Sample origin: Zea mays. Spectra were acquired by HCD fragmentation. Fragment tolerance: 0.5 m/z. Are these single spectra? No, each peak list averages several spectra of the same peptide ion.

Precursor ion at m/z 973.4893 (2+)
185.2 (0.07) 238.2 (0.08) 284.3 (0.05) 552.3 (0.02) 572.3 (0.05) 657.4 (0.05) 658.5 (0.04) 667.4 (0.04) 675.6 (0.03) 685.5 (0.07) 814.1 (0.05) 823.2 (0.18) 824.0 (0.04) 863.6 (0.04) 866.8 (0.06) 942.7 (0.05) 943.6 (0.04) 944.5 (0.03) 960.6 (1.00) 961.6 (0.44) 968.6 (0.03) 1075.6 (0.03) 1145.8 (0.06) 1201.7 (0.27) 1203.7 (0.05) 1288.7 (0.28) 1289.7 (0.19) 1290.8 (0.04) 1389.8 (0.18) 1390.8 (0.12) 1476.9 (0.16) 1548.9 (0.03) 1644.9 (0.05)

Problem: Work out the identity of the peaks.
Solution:
ion	m/z
y5	675.6
y7	863.6
y8	960.6
y11	1201.7
y12	1288.7
y13	1389.8
y14	1476.9
y16	1644.9
y16 2+	823.2
y17 2+	866.8
y5-H2O	657.4
y16-H2O 2+	814.1
b3-H2O	284.3
b11-H2O	968.6
y8 iso1	961.6
y12 iso1	1289.7
y13 iso1	1390.8

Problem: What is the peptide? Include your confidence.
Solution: ITSPASTSGALPTSEIEER [near certain]